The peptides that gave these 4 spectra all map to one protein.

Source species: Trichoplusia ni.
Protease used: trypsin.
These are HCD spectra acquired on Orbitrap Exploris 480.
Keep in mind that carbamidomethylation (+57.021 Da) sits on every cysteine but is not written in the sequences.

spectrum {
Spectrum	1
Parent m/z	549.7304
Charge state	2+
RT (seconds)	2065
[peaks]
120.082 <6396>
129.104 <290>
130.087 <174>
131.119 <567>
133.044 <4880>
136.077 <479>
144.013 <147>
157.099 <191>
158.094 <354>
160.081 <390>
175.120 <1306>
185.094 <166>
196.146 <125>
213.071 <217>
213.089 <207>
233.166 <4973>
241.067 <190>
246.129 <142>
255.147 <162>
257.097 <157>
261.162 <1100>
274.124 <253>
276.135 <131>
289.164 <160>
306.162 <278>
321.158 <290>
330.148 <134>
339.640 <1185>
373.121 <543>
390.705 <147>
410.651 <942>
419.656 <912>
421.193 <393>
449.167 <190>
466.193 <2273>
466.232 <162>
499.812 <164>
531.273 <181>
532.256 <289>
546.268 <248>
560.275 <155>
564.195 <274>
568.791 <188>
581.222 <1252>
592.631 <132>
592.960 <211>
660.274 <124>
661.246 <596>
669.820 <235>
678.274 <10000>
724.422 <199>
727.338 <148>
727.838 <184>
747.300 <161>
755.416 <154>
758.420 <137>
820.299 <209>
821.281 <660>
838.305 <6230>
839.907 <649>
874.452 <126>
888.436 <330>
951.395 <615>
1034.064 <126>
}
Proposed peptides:
1. FLCPDCMR (secure)
Assignments:
175.120,y1
306.162,y2
466.193,y3
581.222,y4
678.274,y5
339.640,y5(2+)
838.305,y6
419.656,y6(2+)
951.395,y7
261.162,b2
421.193,b3
158.094,y1-NH3
449.167,y3-NH3
564.195,y4-NH3
661.246,y5-NH3
820.299,y6-H2O
821.281,y6-NH3
410.651,y6-H2O(2+)
233.166,a2
185.094,int. PD-CO
213.089,int. PD
246.129,int. LC-CO
274.124,int. LC
373.121,int. CPD
120.082,imm F
133.044,imm C(cam)

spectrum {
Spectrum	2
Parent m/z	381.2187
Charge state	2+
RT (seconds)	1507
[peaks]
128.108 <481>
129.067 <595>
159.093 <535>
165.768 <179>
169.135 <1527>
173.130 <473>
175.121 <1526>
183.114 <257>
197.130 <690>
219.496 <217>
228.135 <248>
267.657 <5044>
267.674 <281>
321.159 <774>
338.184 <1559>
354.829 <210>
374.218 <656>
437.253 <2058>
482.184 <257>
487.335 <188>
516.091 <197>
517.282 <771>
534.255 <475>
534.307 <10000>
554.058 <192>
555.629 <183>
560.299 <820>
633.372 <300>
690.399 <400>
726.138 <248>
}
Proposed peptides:
1. AGVPVYR (secure)
Assignments:
175.121,y1
338.184,y2
437.253,y3
534.307,y4
267.657,y4(2+)
633.372,y5
690.399,y6
129.067,b2
228.135,b3
321.159,y2-NH3
517.282,y4-NH3
169.135,int. VP-CO
197.130,int. VP

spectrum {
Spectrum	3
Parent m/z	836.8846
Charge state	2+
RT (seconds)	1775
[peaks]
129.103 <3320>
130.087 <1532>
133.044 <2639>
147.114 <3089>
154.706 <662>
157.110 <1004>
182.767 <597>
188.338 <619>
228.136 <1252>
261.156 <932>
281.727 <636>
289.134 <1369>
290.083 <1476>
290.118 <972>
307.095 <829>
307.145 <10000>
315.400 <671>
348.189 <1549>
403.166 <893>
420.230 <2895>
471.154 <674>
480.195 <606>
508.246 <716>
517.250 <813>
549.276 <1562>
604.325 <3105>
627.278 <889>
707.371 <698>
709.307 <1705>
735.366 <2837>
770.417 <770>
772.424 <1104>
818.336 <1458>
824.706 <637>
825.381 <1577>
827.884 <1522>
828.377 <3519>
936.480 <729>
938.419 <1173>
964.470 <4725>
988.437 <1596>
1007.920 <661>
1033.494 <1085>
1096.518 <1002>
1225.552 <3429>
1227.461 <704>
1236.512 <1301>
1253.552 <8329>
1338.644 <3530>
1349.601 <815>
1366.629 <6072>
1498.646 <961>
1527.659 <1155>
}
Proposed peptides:
1. RQYGVMTQCELCK (secure)
Assignments:
147.114,y1
307.145,y2
420.230,y3
549.276,y4
709.307,y5
938.419,y7
1225.552,y10
604.325,b5
735.366,b6
964.470,b8
1253.552,b10
627.278,b10(2+)
1366.629,b11
129.103,y1-H2O
130.087,y1-NH3
289.134,y2-H2O
290.118,y2-NH3
1498.646,y12-H2O
1236.512,b10-NH3
1349.601,b11-NH3
707.371,a6
936.480,a8
1338.644,a11
827.884,parent-H2O(2+)
828.377,parent-NH3(2+)
290.083,int. CE
403.166,int. CEL
133.044,imm C(cam)

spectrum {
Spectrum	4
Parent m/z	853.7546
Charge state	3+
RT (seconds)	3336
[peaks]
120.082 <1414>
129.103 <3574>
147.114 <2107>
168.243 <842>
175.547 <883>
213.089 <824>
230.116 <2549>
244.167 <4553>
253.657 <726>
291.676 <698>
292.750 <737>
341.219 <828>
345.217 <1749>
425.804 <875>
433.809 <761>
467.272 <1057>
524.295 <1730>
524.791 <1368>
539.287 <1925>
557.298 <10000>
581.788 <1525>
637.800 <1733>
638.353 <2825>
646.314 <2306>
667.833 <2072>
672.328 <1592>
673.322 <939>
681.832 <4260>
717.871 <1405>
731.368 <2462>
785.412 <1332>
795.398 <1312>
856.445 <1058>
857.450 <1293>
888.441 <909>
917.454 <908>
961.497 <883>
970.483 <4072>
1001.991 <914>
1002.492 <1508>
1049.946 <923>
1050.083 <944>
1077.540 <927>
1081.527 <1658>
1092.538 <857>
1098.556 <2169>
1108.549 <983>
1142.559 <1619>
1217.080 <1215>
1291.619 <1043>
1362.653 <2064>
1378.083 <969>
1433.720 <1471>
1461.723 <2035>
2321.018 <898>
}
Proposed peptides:
1. KSEQFREWAEAVQNALDPDTPK (secure)
Assignments:
147.114,y1
244.167,y2
345.217,y3
557.298,y5
672.328,y6
785.412,y7
856.445,y8
970.483,y9
1098.556,y10
581.788,b9(2+)
1291.619,b10
646.314,b10(2+)
1362.653,b11
681.832,b11(2+)
1461.723,b12
731.368,b12(2+)
795.398,b13(2+)
1001.991,b17(2+)
129.103,y1-H2O
539.287,y5-H2O
1081.527,y10-NH3
888.441,b7-NH3
637.800,b10-NH3(2+)
673.322,b11-NH3(2+)
213.089,int. DP
120.082,imm F
1002.492,b17(2+) 13C

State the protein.
[histone H3]-trimethyl-L-lysine(4) demethylase (LOC113495873, A0A7E5VQQ5).